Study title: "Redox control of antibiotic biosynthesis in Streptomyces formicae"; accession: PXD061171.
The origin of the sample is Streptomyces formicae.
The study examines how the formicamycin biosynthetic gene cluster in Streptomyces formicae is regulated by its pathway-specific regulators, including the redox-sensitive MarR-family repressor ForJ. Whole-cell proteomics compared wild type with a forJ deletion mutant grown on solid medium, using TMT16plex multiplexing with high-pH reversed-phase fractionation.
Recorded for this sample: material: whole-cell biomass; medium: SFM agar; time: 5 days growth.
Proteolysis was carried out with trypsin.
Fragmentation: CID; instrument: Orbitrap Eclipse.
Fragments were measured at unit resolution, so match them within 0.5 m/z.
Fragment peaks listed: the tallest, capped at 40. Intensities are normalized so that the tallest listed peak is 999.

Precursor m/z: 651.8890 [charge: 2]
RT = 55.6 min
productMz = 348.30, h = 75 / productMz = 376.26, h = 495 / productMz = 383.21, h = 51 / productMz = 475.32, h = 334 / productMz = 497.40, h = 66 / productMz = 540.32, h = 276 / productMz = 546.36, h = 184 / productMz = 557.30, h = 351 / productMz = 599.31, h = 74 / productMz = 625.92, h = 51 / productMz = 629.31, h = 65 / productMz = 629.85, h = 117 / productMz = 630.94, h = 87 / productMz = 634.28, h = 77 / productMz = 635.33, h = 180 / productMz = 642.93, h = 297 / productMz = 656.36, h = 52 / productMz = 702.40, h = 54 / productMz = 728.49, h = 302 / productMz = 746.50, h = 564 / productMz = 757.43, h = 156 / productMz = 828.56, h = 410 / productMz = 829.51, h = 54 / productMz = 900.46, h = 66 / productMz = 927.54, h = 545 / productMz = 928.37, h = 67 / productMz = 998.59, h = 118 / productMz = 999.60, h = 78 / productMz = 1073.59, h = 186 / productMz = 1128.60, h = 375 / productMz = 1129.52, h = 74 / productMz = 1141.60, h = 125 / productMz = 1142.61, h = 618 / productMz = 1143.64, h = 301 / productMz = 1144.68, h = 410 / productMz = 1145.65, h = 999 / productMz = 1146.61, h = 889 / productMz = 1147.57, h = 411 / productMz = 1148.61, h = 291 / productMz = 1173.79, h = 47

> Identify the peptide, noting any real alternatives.
(tmtpro)-AVATVPGVER (0.99)

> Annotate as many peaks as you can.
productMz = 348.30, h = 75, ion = a1 / productMz = 376.26, h = 495, ion = b1 / productMz = 383.21, h = 51, ion = n/a / productMz = 475.32, h = 334, ion = b2 / productMz = 497.40, h = 66, ion = n/a / productMz = 540.32, h = 276, ion = y5-17 / productMz = 546.36, h = 184, ion = b3 / productMz = 557.30, h = 351, ion = y5 / productMz = 599.31, h = 74, ion = n/a / productMz = 625.92, h = 51, ion = n/a / productMz = 629.31, h = 65, ion = b4-18 / productMz = 629.85, h = 117, ion = n/a / productMz = 630.94, h = 87, ion = n/a / productMz = 634.28, h = 77, ion = n/a / productMz = 635.33, h = 180, ion = n/a / productMz = 642.93, h = 297, ion = p-18^2 / productMz = 656.36, h = 52, ion = y6 / productMz = 702.40, h = 54, ion = n/a / productMz = 728.49, h = 302, ion = b5-18 / productMz = 746.50, h = 564, ion = b5 / productMz = 757.43, h = 156, ion = y7 / productMz = 828.56, h = 410, ion = y8 / productMz = 829.51, h = 54, ion = y8 isotope / productMz = 900.46, h = 66, ion = b7 / productMz = 927.54, h = 545, ion = y9 / productMz = 928.37, h = 67, ion = y9 isotope / productMz = 998.59, h = 118, ion = n/a / productMz = 999.60, h = 78, ion = b8 / productMz = 1073.59, h = 186, ion = n/a / productMz = 1128.60, h = 375, ion = b9 / productMz = 1129.52, h = 74, ion = b9 isotope / productMz = 1141.60, h = 125, ion = n/a / productMz = 1142.61, h = 618, ion = n/a / productMz = 1143.64, h = 301, ion = n/a / productMz = 1144.68, h = 410, ion = n/a / productMz = 1145.65, h = 999, ion = n/a / productMz = 1146.61, h = 889, ion = n/a / productMz = 1147.57, h = 411, ion = n/a / productMz = 1148.61, h = 291, ion = n/a / productMz = 1173.79, h = 47, ion = n/a